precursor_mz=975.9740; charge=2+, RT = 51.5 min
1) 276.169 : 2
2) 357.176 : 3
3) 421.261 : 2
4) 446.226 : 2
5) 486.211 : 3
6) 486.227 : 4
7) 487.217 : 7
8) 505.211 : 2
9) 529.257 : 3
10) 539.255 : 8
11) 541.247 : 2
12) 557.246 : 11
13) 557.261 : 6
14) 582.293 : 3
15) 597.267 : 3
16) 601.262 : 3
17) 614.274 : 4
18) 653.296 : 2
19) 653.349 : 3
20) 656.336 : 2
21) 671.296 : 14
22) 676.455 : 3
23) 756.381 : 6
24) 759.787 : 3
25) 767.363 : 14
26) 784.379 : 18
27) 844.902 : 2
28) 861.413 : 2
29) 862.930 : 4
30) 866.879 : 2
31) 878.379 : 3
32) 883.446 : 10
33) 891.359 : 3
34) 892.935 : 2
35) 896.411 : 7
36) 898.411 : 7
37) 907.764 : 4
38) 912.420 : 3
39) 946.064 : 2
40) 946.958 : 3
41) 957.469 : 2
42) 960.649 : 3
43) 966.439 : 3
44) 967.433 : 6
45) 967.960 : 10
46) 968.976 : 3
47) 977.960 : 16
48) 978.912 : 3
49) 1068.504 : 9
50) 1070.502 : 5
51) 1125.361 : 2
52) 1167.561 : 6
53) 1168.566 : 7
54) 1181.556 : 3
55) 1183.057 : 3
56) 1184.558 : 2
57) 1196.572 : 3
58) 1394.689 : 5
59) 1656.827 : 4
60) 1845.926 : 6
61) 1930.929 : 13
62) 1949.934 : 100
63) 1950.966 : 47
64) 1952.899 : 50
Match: DIQEAGGIVTAEDLNSYR, 99%
Calculated monoisotopic mass: 1949.9330 Da | Share of listed intensity explained: 27% | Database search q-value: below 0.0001 | Protein: Glutathione hydrolase (GGT1, G3N2D8) | Measured neutral mass: 1949.933 Da | Residues the ladder does not order: D1-Q3, D13-L14, N15-R18
Interpreted peaks:
1) 276.169 : 2 [n/a]
2) 357.176 : 3 [b3]
3) 421.261 : 2 [n/a]
4) 446.226 : 2 [n/a]
5) 486.211 : 3 [n/a]
6) 486.227 : 4 [b4]
7) 487.217 : 7 [n/a]
8) 505.211 : 2 [n/a]
9) 529.257 : 3 [a5]
10) 539.255 : 8 [y4]
11) 541.247 : 2 [n/a]
12) 557.246 : 11 [n/a]
13) 557.261 : 6 [b5]
14) 582.293 : 3 [n/a]
15) 597.267 : 3 [n/a]
16) 601.262 : 3 [n/a]
17) 614.274 : 4 [b6]
18) 653.296 : 2 [b7-H2O]
19) 653.349 : 3 [n/a]
20) 656.336 : 2 [n/a]
21) 671.296 : 14 [b7]
22) 676.455 : 3 [n/a]
23) 756.381 : 6 [a8]
24) 759.787 : 3 [n/a]
25) 767.363 : 14 [y6]
26) 784.379 : 18 [b8]
27) 844.902 : 2 [n/a]
28) 861.413 : 2 [n/a]
29) 862.930 : 4 [n/a]
30) 866.879 : 2 [n/a]
31) 878.379 : 3 [n/a]
32) 883.446 : 10 [b9]
33) 891.359 : 3 [n/a]
34) 892.935 : 2 [n/a]
35) 896.411 : 7 [y7]
36) 898.411 : 7 [n/a]
37) 907.764 : 4 [n/a]
38) 912.420 : 3 [n/a]
39) 946.064 : 2 [n/a]
40) 946.958 : 3 [n/a]
41) 957.469 : 2 [n/a]
42) 960.649 : 3 [n/a]
43) 966.439 : 3 [n/a]
44) 967.433 : 6 [y8]
45) 967.960 : 10 [n/a]
46) 968.976 : 3 [n/a]
47) 977.960 : 16 [n/a]
48) 978.912 : 3 [n/a]
49) 1068.504 : 9 [y9]
50) 1070.502 : 5 [n/a]
51) 1125.361 : 2 [n/a]
52) 1167.561 : 6 [y10]
53) 1168.566 : 7 [y10 M+1]
54) 1181.556 : 3 [n/a]
55) 1183.057 : 3 [n/a]
56) 1184.558 : 2 [b12]
57) 1196.572 : 3 [n/a]
58) 1394.689 : 5 [y13]
59) 1656.827 : 4 [n/a]
60) 1845.926 : 6 [n/a]
61) 1930.929 : 13 [n/a]
62) 1949.934 : 100 [n/a]
63) 1950.966 : 47 [n/a]
64) 1952.899 : 50 [n/a]

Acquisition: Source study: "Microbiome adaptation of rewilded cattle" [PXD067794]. The analysed material came from Bos taurus. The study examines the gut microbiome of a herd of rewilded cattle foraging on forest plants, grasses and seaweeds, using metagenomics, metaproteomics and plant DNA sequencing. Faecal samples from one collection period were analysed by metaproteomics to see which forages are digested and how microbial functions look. Digest: trypsin. What were the spectra measured on? timsTOF Pro.